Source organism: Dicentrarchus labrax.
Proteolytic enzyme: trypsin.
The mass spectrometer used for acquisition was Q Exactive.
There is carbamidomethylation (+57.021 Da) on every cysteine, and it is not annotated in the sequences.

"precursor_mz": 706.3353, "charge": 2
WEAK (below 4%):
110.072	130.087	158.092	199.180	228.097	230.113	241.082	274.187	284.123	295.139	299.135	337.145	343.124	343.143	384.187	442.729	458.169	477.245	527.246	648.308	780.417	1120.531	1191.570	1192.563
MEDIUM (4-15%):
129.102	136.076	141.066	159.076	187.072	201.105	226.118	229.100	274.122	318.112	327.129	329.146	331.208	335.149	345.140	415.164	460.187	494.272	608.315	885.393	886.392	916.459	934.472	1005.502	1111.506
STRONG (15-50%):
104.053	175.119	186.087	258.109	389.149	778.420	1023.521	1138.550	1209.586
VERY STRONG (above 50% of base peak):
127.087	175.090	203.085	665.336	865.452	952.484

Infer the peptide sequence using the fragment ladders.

Precursor m/z 706.3353 at 2+ works out to 1410.656 Da neutral mass.

The y-ion series, read from the C-terminus, with a start of 19.018 (water plus a proton):
y1 175.119: +156.101 = R
y2 274.187: +99.068 = V
y3 331.208: +57.021 = G
y4 494.272: +163.064 = Y
y5 608.315: +114.043 = N
y6 665.336: +57.021 = G
y7 778.420: +113.084 = L/I
y8 865.452: +87.032 = S
y9 952.484: +87.032 = S
y10 1023.521: +71.037 = A
y11 1138.550: +115.029 = D
y12 1209.586: +71.036 = A
From the last y ion to the whole peptide (MH+): 202.08 = a gap that fits A + M, or D + S, or T + T (order open)

Stepping through the b ions from the N-terminus, beginning from a proton (1.007):
b2 203.085: +202.078 = a gap that fits A + M, or D + S, or T + T (order open)
b3 274.122: +71.037 = A
b4 389.149: +115.027 = D
b5 460.187: +71.038 = A

These steps get as far as <202.078>ADASSLGNYGVR, leaving the gaps open. Mass does not tell L from I, so L stands for either.

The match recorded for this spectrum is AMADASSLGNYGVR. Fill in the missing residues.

202.078 = AM (calculated 202.078)
Total: 1410.656 Da calculated, 1410.656 Da from the precursor.

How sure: confident, 99%
Peaks accounted for: 175.119: y1; 274.187: y2; 331.208: y3; 494.272: y4; 608.315: y5; 665.336: y6; 778.420: y7; 865.452: y8; 952.484: y9; 1023.521: y10; 1138.550: y11; 1209.586: y12; 203.085: b2; 274.122: b3; 389.149: b4; 460.187: b5; 158.092: y1-17; 477.245: y4-17; 648.308: y6-17; 934.472: y9-18; 1005.502: y10-18; 1120.531: y11-18; 1191.570: y12-18; 1192.563: y12-17; 175.090: a2; 141.066: internal AS-18; 159.076: internal AS; 187.072: internal AD; 258.109: internal ADA; 318.112: internal MAD; 345.140: internal ADAS; 104.053: imm(M); 136.076: imm(Y)